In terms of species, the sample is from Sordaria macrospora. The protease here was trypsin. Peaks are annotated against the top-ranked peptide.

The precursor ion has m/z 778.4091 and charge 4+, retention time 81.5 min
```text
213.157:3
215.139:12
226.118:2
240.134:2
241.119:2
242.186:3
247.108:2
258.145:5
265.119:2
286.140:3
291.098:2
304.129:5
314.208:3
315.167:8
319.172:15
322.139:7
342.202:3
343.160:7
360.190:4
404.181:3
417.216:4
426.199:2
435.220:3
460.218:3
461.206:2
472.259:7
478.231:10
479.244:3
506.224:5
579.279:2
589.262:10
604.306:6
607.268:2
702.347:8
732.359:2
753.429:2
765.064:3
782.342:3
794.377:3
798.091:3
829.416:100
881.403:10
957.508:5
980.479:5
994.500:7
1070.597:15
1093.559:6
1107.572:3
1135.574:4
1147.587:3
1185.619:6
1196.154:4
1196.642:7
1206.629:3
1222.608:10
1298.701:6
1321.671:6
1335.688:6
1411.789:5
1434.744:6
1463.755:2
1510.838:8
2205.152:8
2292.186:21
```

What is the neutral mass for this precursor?
3109.607 Da, obtained as 4 × (m/z − 1.00728).

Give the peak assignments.
y3 at 319.172, y6 at 604.306, y7 at 732.359, y8 at 829.416, y9 at 957.508, y10 at 1070.597, y11 at 1185.619, y12 at 1298.701, y13 at 1411.789, y14 at 1510.838, y21 at 2205.152, y22 at 2292.186, b3 at 286.140, b4 at 343.160, b5 at 506.224, b6 at 607.268, b6-H2O at 589.262, b7-H2O at 702.347, a3 at 258.145, a4 at 315.167, a5 at 478.231, a6 at 579.279, internal-TI at 215.139, internal-PQ at 226.118, internal-LK at 242.186, internal-YT-H2O at 247.108, internal-YT at 265.119, internal-GYT-H2O at 304.129, internal-TIV at 314.208, internal-GYT at 322.139, internal-LID at 342.202, internal-LGYT at 435.220

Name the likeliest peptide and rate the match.
N(+0.98)GLGYTIVSGGTDNHLVLIDLKPQGIDGSR
Match probability: 0.95

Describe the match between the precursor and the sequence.
Theoretical m/z 778.4084; mass error +0.9 ppm.

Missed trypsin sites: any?
Zero.